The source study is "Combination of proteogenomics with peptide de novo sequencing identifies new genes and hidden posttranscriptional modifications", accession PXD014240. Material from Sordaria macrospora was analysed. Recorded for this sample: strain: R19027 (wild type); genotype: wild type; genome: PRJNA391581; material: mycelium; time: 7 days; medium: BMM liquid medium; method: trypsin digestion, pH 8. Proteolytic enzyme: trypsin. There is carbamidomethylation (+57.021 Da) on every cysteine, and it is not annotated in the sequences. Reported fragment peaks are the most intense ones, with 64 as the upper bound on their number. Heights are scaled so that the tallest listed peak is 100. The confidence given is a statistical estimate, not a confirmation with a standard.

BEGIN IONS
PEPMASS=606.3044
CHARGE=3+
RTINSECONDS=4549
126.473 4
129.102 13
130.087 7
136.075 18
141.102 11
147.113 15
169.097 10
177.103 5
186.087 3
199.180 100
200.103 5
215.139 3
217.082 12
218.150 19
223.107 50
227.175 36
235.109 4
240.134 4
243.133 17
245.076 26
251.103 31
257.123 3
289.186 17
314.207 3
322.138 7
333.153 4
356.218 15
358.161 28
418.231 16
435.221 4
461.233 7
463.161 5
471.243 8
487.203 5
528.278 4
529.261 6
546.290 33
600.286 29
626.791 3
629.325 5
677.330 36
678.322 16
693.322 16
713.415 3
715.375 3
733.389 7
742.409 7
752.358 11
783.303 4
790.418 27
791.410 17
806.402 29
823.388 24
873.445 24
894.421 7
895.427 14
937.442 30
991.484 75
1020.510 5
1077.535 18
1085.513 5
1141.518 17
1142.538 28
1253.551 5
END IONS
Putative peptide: IISYAQGFM[Oxidation]LMQEAAK
How sure: 85%
Alternative assignments: IISYAQGFMLM[Oxidation]QEAAK 10%
Mass error: +0.8 ppm
Intensity explained: 55%
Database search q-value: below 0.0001
Protein match: 6-phosphogluconate dehydrogenase, decarboxylating (SMACR_02832, A0A8S9A005)
Location: 334-349
Peak assignments (top candidate): 129.10 (y1-H2O), 130.09 (y1-NH3), 136.08 (imm Y), 147.11 (y1), 186.09 (int QG), 199.18 (a2), 200.10 (int AQ), 218.15 (y2), 223.11 (int SY-CO), 227.18 (b2), 235.11 (int YA), 251.10 (int SY), 257.12 (int AQG), 289.19 (y3), 314.21 (b3), 322.14 (int SYA), 333.15 (int QGF), 418.23 (y4), 435.22 (int ISYA), 528.28 (y5-H2O), 529.26 (y5-NH3), 546.29 (y5), 626.79 (y11-NH3^2), 677.33 (y6), 715.38 (b7-H2O), 733.39 (b7), 752.36 (y13^2), 790.42 (y7), 873.45 (y8-CH4SO), 937.44 (y8), 1077.54 (y10-CH4SO)
Likely co-fragmented peptide: DEIIEIIPAAYQNEAK (3+), giving 245.08 (b2), 358.16 (b3), 461.23 (y4), 471.24 (b4), 600.29 (b5), 991.48 (y9)